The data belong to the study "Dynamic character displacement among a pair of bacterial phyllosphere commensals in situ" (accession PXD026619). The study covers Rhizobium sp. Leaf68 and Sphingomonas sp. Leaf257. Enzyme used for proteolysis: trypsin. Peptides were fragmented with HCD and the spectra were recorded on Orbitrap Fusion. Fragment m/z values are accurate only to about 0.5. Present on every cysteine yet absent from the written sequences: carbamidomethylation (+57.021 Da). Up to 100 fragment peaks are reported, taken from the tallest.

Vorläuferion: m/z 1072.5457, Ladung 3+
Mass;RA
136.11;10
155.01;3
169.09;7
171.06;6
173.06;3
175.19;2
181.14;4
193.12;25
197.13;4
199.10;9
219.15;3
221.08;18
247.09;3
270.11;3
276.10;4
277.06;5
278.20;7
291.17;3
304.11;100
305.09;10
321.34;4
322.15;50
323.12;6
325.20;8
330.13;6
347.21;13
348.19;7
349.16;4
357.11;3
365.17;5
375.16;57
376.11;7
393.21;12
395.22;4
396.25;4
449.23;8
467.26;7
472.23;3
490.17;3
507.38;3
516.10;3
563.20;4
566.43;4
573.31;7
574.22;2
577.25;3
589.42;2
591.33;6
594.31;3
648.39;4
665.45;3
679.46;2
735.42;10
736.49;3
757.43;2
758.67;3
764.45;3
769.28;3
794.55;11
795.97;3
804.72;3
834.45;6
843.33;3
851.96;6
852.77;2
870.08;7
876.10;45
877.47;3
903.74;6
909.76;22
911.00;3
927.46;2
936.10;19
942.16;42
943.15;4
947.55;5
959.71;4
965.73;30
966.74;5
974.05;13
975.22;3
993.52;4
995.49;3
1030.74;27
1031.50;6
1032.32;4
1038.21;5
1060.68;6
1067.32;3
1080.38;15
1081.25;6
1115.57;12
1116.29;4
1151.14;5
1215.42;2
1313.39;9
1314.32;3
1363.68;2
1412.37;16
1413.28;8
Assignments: y3 = 291.17, y5 = 449.23, y6 = 577.25, y7 = 648.39, y8 = 735.42, y9 = 834.45, y10 = 947.55, y11 = 1060.68, y16++ = 794.55, y17++ = 851.96, y19++ = 974.05, y20++ = 1030.74, y21++ = 1080.38, y22++ = 1115.57, y23++ = 1151.14, y26++ = 1313.39, y26+++ = 876.10, y27++ = 1363.68, y28++ = 1412.37, y28+++ = 942.16, b2 = 221.08, b3 = 322.15, b4 = 393.21, b5 = 490.17, b6 = 591.33, b3-H2O = 304.11, b4-H2O = 375.16, b5-H2O = 472.23, b6-H2O = 573.31, a2 = 193.12, y18++ or y27+++ = 909.76, y29+++ or y19-NH3++ = 965.73, imm Y = 136.11, b4-H2O isotope = 376.11, b6-H2O isotope = 574.22, y8 isotope = 736.49
Suggested sequence: GYTAPTPVQAAVIEDDAQGRDLIVSAQTGSGK (confidence 99%)
Calculated mass: 3214.6106 Da
Share of listed intensity explained: 67%